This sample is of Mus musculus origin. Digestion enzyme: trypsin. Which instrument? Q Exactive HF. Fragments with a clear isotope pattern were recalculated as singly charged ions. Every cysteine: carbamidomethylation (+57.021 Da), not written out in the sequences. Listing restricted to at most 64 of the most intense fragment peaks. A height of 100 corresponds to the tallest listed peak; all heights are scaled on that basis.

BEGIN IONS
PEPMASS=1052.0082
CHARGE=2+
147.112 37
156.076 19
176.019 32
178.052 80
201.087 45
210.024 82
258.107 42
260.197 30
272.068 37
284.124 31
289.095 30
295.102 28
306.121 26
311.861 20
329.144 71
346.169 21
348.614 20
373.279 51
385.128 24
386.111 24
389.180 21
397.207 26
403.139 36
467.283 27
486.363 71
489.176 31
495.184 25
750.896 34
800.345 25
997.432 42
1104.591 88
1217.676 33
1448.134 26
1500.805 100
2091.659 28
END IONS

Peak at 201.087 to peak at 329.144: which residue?
Subtraction gives 128.057, which matches the residue mass of glutamine (Q) (128.059).

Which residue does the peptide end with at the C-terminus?
It is lysine (K).

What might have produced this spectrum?
AEQCNPGELCQ[+0.9840]ETVLLIK (95%)

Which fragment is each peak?
y1+ = 147.112, b2+ = 201.087, internal-EQ = 258.107, y2+ = 260.197, internal-PGE = 284.124, internal-QC = 289.095, b3+ = 329.144, y3+ = 373.279, internal-PGEL = 397.207, internal-QCN = 403.139, y4+ = 486.363, b4+ = 489.176, y13++ = 750.896, y9+ = 1104.591, y10+ = 1217.676, y13+ = 1500.805

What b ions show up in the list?
b2, b3 and b4.